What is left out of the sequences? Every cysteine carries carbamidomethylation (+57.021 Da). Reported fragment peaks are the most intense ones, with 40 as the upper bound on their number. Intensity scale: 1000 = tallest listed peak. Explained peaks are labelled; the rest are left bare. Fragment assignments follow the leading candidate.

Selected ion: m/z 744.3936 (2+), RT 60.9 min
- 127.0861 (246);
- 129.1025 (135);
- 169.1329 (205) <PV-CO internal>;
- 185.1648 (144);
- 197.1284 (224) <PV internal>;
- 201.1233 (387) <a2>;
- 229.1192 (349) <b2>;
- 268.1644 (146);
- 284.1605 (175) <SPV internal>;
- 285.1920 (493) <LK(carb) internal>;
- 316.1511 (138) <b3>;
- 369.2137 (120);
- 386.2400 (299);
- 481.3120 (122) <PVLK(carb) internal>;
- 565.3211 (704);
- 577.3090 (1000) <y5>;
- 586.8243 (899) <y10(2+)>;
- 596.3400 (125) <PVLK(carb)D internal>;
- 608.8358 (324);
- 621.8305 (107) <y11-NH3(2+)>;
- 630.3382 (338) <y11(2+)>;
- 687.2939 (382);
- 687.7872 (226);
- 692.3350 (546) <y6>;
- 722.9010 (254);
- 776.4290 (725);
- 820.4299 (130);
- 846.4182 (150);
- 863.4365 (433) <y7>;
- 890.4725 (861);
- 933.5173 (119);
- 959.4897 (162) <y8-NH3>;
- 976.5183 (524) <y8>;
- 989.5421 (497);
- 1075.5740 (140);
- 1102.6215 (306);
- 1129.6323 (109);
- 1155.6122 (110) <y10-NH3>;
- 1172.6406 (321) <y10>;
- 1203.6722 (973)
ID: DISPVLK(carb)DPASFR, 90%
PTMs: carbamylation on K7; Molecular formula: C66H106N18O21; Calculated monoisotopic mass: 1486.7780 Da; Intensity explained: 49%; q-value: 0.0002; Source protein: Adenine phosphoribosyltransferase (APRT, P07741); Taxon: Homo sapiens; Measured neutral mass: 1486.773 Da; Residues the ladder does not order: D1-I2, P4-V5, P9-R13

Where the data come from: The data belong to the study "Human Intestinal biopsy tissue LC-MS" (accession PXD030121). organism=Homo sapiens. Sample conditions: material: colon biopsy tissue; clinical group: severe ulcerative colitis; treatment: none (no infliximab history). enzyme=trypsin. Which instrument and fragmentation? Orbitrap Exploris 480 and HCD.